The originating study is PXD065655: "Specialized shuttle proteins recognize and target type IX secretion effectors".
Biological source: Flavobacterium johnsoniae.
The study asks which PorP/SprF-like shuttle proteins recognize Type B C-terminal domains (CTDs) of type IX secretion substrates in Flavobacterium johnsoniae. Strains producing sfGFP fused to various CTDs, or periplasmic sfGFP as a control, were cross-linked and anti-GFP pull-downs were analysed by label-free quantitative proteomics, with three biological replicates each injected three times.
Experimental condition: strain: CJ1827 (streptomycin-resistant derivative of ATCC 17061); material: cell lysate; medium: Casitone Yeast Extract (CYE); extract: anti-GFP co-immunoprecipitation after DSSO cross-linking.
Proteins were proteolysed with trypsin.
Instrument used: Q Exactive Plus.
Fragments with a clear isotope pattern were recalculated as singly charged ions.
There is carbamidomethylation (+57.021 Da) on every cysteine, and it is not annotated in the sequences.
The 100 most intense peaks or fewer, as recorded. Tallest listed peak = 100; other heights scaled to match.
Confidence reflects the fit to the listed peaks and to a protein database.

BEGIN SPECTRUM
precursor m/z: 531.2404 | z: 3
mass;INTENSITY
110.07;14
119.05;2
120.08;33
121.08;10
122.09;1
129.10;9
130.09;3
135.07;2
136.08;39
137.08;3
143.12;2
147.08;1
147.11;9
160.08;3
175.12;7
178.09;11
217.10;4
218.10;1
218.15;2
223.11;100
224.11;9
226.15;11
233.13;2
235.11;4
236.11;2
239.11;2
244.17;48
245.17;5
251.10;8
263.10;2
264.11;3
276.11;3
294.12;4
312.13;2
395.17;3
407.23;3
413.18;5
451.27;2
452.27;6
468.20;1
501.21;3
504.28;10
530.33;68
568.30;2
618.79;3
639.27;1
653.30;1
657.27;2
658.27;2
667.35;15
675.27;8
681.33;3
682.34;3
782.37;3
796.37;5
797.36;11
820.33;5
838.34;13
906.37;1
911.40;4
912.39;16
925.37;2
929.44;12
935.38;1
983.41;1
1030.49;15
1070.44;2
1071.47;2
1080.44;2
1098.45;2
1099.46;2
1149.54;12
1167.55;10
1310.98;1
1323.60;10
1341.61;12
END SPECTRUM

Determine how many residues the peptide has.
The peptide has 13 residues.

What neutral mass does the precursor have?
The neutral mass is 1590.699 Da, from (m/z − 1.00728) × 3.

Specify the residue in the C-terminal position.
K = lysine.

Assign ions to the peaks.
a2+ 223.11, y2+ 244.17, Y immonium 136.08, F immonium 120.08, y8+ 1030.49, y5+ 667.35, H immonium 110.07, y11+ 1341.61, y7+ 929.44, y9-H2O+ 1149.54, y2-H2O+ 226.15, y4+ 504.28, y11-H2O+ 1323.60, y9+ 1167.55, a2+ M+1 224.11, y1-H2O+ 129.10, y1+ 147.11, b2+ 251.10, int. SSHT 413.18, y2+ M+1 245.17, int. FD-CO 235.11, int. SSH-H2O 294.12, y3+ 407.23, y6+ 782.37, Y immonium M+1 137.08, y1-NH3+ 130.09, y10-H2O++ 618.79, int. HTFD 501.21, int. FD 263.10, b8+ 925.37, int. SSH 312.13, int. HT 239.11

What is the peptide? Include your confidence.
SYSSHTFDYPYPK, probability 0.99

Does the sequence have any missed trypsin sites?
No, none.

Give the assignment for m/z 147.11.
Peak m/z 147.11 -> y1+: the last residue (K), charge 1+.